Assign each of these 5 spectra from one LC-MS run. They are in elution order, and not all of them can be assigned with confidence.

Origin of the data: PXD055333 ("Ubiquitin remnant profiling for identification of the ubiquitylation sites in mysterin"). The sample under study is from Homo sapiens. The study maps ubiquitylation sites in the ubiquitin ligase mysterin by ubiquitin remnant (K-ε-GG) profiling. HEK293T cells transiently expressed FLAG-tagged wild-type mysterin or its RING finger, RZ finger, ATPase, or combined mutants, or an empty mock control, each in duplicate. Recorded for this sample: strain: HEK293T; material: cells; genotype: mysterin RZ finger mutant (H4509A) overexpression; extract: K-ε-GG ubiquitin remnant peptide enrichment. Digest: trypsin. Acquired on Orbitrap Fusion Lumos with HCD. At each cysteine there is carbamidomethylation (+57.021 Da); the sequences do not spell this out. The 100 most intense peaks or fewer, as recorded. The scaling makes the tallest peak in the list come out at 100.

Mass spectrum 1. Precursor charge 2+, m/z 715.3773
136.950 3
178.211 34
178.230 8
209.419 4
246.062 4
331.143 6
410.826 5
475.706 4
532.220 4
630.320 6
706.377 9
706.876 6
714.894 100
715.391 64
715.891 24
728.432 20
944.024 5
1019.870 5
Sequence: GLCEK(+114.04)PLASAAAK
Confidence in the match: highly likely, 90%
Modifications: a diglycine remnant of ubiquitin on K5; Precursor error: +0.4 ppm
What each peak is: 728.43 -> y8, 630.32 -> y11++, 331.14 -> b3, 706.38 -> p-H2O++, 532.22 -> internal-CEK(+114.04), 706.88 -> p-H2O++ 13C

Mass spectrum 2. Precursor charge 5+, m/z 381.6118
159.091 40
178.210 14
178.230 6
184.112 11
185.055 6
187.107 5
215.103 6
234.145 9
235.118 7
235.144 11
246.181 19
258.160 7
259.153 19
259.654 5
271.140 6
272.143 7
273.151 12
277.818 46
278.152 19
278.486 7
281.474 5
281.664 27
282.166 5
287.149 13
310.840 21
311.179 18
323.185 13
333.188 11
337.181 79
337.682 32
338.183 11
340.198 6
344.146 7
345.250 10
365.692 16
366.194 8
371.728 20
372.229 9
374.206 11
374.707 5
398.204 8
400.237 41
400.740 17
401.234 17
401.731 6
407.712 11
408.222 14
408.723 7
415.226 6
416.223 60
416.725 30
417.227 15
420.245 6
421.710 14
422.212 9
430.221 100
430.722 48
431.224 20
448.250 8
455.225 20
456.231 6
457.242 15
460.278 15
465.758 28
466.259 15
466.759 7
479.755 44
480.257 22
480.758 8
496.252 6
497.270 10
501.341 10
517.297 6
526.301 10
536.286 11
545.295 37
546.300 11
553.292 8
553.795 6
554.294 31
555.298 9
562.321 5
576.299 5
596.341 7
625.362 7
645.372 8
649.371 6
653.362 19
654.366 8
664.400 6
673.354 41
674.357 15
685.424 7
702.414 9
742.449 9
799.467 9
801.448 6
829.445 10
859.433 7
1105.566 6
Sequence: LFLEMLEAKVGQEQLR
Confidence in the match: highly likely, 90%
Modifications: none; Precursor error: -0.6 ppm
What each peak is: 545.30 -> y4, 273.15 -> y4++, 673.35 -> y5, 337.18 -> y5++, 365.69 -> y6++, 829.45 -> y7, 415.23 -> y7++, 337.68 -> y5++ 13C, 338.18 -> y5++ 13C2, 366.19 -> y6++ 13C, 546.30 -> y4 13C, 674.36 -> y5 13C

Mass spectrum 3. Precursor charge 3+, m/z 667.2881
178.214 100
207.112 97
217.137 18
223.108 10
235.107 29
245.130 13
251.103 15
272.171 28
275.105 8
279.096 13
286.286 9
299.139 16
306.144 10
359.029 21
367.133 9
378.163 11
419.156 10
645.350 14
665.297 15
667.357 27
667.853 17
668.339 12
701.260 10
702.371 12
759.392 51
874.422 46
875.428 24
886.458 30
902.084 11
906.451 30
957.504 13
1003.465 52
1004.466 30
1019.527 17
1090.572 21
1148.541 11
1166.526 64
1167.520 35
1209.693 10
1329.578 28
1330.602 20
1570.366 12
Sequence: AYADSYYYEDGGMK(+114.04)PR
Confidence in the match: almost certain, 99%
Modifications: a diglycine remnant of ubiquitin on K14; Precursor error: +0.3 ppm
What each peak is: 272.17 -> y2, 645.35 -> y4, 702.37 -> y5, 759.39 -> y6, 874.42 -> y7, 1003.47 -> y8, 1166.53 -> y9, 1329.58 -> y10, 665.30 -> y10++, 235.11 -> b2, 306.14 -> b3, 207.11 -> a2, 223.11 -> internal-SY-CO, 251.10 -> internal-SY, 875.43 -> y7 13C, 1004.47 -> y8 13C, 1167.52 -> y9 13C

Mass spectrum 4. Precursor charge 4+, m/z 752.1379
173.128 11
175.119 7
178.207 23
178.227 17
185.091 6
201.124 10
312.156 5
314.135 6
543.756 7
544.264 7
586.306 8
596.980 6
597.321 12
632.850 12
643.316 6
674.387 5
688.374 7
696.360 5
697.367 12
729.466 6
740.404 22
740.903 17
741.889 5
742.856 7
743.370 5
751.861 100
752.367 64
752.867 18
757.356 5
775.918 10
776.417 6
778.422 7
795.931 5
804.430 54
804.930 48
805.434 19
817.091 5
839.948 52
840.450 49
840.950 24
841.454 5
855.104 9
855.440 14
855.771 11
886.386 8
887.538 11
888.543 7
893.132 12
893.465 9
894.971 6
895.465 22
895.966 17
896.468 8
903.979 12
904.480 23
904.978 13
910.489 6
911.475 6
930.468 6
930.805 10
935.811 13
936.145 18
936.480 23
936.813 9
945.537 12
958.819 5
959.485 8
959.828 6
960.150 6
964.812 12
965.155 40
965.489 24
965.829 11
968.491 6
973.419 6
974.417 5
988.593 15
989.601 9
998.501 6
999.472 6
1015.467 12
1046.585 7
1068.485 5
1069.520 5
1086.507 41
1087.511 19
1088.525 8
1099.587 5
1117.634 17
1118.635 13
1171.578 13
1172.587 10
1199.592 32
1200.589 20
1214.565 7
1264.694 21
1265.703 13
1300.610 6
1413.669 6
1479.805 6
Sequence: LSELDDRADALQAGASQFETSAAK(+114.04)LKR
Confidence in the match: about even, 50%
Runners-up: LSELDDRADALQAGASQFETSAAKLK(+114.04)R [about even, 50%]
The fragments leave the site open.
What each peak is (first sequence): 175.12 -> y1, 729.47 -> y5, 887.54 -> y7, 988.59 -> y8, 1117.63 -> y9, 1264.69 -> y10, 632.85 -> y10++, 1479.81 -> y12, 740.40 -> y12++, 775.92 -> y13++, 804.43 -> y14++, 839.95 -> y15++, 903.98 -> y16++, 778.42 -> y21+++, 855.10 -> y23+++, 935.81 -> y25+++, 964.81 -> y26+++, 201.12 -> b2, 1015.47 -> b9, 1086.51 -> b10, 543.76 -> b10++, 1199.59 -> b11, 688.37 -> y11-NH3++, 894.97 -> y16-H2O++, 895.47 -> y16-NH3++, 312.16 -> b3-H2O, 1068.49 -> b10-H2O, 173.13 -> a2, 740.90 -> y12++ 13C, 776.42 -> y13++ 13C, 804.93 -> y14++ 13C, 805.43 -> y14++ 13C2, 840.45 -> y15++ 13C, 840.95 -> y15++ 13C2, 841.45 -> y15++ 13C3, 855.44 -> y23+++ 13C, 855.77 -> y23+++ 13C2, 888.54 -> y7 13C, 895.97 -> y16-NH3++ 13C, 896.47 -> y16-NH3++ 13C2, 904.48 -> y16++ 13C, 904.98 -> y16++ 13C2, 936.15 -> y25+++ 13C, 936.48 -> y25+++ 13C2, 936.81 -> y25+++ 13C3, 989.60 -> y8 13C, 1087.51 -> b10 13C, 1118.64 -> y9 13C, 1200.59 -> b11 13C, 1265.70 -> y10 13C

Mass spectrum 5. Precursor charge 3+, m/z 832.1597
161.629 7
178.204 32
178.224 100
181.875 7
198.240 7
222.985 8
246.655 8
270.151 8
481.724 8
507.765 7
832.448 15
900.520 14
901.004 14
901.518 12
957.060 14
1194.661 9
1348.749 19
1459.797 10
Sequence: LNQLLLPLLQGPDITLSK(+114.04)LYK
Confidence in the match: about even, 40%
Runners-up: LNQLLLPLLQGPDITLSKLYK(+114.04) [less likely, 20%]
The fragments leave the site open.
What each peak is (first sequence): 1194.66 -> y9, 1348.75 -> y11, 900.52 -> y15++, 957.06 -> y16++, 1459.80 -> y12-NH3